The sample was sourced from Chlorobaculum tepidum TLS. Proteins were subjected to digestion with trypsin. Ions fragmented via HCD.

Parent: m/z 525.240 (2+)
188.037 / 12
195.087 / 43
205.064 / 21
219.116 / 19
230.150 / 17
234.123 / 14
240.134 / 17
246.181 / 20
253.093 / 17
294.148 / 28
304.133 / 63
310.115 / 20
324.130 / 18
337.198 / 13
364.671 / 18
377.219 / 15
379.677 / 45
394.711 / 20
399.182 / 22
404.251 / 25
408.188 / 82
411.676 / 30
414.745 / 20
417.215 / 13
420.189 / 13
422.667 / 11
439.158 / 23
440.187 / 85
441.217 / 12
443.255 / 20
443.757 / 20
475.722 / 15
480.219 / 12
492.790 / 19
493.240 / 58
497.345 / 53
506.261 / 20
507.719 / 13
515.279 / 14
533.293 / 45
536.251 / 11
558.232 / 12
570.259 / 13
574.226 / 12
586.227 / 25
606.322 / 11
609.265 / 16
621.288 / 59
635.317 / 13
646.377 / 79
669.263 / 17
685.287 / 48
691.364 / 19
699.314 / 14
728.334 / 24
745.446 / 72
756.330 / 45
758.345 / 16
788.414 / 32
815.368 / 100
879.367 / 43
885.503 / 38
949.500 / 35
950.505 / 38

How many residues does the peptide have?
9 residues.

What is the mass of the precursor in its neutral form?
(m/z − 1.00728) × 2 = 1048.465 Da.

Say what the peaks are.
m/z 294.148: y2
m/z 441.217: y3
m/z 570.259: y4
m/z 685.287: y5
m/z 411.676: y6²⁺
m/z 879.367: y7
m/z 440.187: y7²⁺
m/z 480.219: b5
m/z 609.265: b6
m/z 756.330: b7
m/z 230.150: y2-CH4SO
m/z 377.219: y3-CH4SO
m/z 506.261: y4-CH4SO
m/z 621.288: y5-CH4SO
m/z 758.345: y6-CH4SO
m/z 379.677: y6-CH4SO²⁺
m/z 815.368: y7-CH4SO
m/z 408.188: y7-CH4SO²⁺
m/z 728.334: a7
m/z 493.240: precursor-CH4SO²⁺

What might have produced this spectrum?
GIGHDEFM[Oxidation]K
Probability: 99%

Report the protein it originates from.
Hydrolase, haloacid dehalogenase-like family (CT1315, Q8KCU5), residues 799 to 807.

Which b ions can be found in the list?
b5, b6 and b7.